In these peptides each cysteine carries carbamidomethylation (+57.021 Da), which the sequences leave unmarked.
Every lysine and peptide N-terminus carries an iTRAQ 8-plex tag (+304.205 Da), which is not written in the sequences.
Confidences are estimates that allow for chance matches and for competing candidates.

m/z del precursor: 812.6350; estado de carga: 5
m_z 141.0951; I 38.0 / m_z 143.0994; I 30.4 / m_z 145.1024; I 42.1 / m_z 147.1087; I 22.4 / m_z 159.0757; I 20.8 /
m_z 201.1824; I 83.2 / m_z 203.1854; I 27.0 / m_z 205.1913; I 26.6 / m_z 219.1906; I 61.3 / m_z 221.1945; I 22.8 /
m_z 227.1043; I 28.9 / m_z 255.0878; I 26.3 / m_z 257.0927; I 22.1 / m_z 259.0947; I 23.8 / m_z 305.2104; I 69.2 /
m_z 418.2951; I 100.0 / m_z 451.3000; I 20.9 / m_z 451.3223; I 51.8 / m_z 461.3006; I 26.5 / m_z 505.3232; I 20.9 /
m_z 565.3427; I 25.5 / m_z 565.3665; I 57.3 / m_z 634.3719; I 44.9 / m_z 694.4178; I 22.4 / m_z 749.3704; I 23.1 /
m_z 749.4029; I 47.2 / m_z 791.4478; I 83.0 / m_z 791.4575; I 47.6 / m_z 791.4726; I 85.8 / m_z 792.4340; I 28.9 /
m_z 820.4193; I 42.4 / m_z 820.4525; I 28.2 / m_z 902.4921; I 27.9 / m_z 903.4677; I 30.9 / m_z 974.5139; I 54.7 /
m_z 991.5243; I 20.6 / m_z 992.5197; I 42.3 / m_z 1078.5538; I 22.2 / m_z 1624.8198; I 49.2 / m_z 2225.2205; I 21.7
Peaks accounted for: AS internal (159.0757), EP internal (227.1043), intact tag (305.2104), b1+ (418.2951), y1+ (451.3223), b2+ (505.3232), y2+ (565.3665), b3+ (634.3719), b4+ (749.4029), y4+ (791.4575), b5+ (820.4193), y5-H2O+ (902.4921), b6-H2O+ (903.4677), b7-H2O+ (974.5139), y6+ (991.5243), b7+ (992.5197), y7+ (1078.5538), b16+ (2225.2205)
Likeliest peptide: LSEN(deam)ATAAASTEVEIKPSETSAIASAEPENK - 90%
Monoisotopic mass: 4058.1311 Da
Bond coverage: 12 of 30
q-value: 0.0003
Precursor neutral mass: 4058.139 Da
Order not fixed by the main ion series: T6-A7, A8-K16, P17-A24, A26-E27, P28-E29

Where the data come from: The sample is from Arachis hypogaea. Experimental condition: run type: fraction series; material: shell; extract: high-pH reversed-phase peptide fraction; itraq channels: mixed treatment conditions. For digestion, trypsin was used. Note that the instrument was TripleTOF 5600.